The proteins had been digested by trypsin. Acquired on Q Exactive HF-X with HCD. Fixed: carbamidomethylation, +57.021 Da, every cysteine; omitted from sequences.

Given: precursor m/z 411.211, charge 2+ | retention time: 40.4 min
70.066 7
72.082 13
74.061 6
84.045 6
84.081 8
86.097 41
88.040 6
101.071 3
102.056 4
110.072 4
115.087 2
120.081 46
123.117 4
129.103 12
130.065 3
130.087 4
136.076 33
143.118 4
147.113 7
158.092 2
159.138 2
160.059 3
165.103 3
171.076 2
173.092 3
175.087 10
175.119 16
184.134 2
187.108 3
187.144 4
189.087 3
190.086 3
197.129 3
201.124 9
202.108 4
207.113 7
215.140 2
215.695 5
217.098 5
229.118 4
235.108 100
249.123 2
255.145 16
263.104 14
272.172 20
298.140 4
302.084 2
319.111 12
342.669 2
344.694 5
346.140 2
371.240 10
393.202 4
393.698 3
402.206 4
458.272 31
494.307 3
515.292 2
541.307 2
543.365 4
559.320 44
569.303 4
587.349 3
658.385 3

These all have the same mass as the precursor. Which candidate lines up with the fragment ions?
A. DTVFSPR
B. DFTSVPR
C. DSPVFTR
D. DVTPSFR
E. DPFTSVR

B, that is, DFTSVPR.

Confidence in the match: 99%
Ion assignments:
* 70.066 = immonium P
* 72.082 = immonium V
* 74.061 = immonium T
* 88.040 = a1
* 120.081 = immonium F
* 158.092 = y1-17
* 171.076 = int. TS-18
* 175.119 = y1
* 187.108 = int. SV
* 189.087 = int. TS
* 197.129 = int. VP
* 235.108 = a2
* 249.123 = int. FT
* 255.145 = y2-17
* 263.104 = b2
* 272.172 = y2
* 344.694 = y6-18^2
* 346.140 = b3-18
* 371.240 = y3
* 402.206 = parent-18^2
* 458.272 = y4
* 541.307 = y5-18
* 559.320 = y5